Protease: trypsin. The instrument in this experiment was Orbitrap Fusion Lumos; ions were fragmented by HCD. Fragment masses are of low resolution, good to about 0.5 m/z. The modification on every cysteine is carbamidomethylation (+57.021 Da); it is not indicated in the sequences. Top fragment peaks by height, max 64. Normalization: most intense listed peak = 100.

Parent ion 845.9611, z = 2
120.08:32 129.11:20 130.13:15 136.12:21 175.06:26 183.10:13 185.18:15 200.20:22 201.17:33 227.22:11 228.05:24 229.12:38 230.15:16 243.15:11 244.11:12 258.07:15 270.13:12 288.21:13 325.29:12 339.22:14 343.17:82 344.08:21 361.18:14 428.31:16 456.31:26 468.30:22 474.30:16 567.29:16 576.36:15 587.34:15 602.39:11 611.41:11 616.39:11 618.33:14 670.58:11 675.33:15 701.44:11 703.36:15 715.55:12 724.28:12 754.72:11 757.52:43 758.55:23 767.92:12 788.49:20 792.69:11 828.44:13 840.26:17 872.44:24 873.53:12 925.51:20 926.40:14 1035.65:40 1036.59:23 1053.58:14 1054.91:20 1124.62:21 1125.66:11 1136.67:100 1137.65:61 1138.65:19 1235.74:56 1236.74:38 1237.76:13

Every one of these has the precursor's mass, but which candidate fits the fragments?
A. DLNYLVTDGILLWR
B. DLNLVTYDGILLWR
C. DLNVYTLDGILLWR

The answer is B, DLNLVTYDGILLWR.

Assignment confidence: confident
Interpreted peaks:
imm Y: 136.12
y1+: 175.06
a2+: 201.17
b2+: 229.12
b3+: 343.17
y2+: 361.18
a4+: 428.31
b4+: 456.31
y3+: 474.30
y4+: 587.34
y6+: 757.52
y6+ 13C: 758.55
y13++: 788.49
y7+: 872.44
y7+ 13C: 873.53
y8+: 1035.65
y8+ 13C: 1036.59
y9+: 1136.67
y9+ 13C: 1137.65
y10+: 1235.74
y10+ 13C: 1236.74